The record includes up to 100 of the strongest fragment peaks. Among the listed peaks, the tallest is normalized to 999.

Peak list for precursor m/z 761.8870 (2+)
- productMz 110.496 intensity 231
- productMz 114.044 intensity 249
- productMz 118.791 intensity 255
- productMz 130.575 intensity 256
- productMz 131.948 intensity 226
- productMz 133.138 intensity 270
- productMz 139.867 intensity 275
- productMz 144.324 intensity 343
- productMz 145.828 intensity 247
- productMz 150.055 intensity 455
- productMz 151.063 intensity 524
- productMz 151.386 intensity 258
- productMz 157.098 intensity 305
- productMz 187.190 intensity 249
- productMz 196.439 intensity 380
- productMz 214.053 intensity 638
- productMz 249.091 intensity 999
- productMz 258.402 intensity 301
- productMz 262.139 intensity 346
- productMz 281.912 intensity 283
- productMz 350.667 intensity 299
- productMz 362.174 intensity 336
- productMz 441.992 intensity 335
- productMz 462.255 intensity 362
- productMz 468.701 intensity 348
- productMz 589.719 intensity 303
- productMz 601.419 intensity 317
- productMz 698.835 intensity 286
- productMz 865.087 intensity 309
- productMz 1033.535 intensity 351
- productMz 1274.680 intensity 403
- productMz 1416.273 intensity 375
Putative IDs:
* TM(ox)LQSEELLTVDK | 90%
PTMs: oxidation on M2; Chemical formula: C64H111N15O25S; Calculated mass: 1521.7596 Da; Error: -0.1 ppm; Protein: Envoplakin-like (LOC115575925, A0A671U1W8); Residues: 79-91; Observed mass: 1521.759 Da
Annotation:
mz,ion
262.139,y2
462.255,y4
1033.535,y9
1274.680,y11
249.091,b2
362.174,b3

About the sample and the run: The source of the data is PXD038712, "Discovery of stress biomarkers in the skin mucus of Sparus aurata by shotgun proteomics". The specimen is from Sparus aurata. The sample was digested using trypsin. Mass spectrometer: Q Exactive.